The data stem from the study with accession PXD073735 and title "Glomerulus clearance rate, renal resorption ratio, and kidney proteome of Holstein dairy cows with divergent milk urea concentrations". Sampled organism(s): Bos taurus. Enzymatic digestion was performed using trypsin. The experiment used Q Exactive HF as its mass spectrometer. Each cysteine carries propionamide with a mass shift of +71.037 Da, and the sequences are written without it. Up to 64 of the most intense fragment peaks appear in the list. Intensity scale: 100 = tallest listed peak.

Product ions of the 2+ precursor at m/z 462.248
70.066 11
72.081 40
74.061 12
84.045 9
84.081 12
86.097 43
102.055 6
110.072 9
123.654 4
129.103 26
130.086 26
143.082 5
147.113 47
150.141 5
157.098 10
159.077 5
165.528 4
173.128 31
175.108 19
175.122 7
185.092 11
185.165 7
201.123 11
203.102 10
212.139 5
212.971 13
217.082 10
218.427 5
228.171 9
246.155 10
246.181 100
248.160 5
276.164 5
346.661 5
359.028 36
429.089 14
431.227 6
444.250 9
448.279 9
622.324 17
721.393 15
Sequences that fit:
1. TTVCSITK | very strong, 99%
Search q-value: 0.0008
Source protein: Flavin-containing monooxygenase (FMO4, G5E5J8)
Protein positions: 108-115
Taxon: Bos taurus
Ions assigned:
72.081: imm. V
74.061: a1
84.081: imm. K-NH3
86.097: imm. L/I
129.103: y1-H2O
130.086: y1-NH3
147.113: y1
175.108: a2
185.092: b2-H2O
203.102: b2
248.160: y2
448.279: y4
622.324: y5
721.393: y6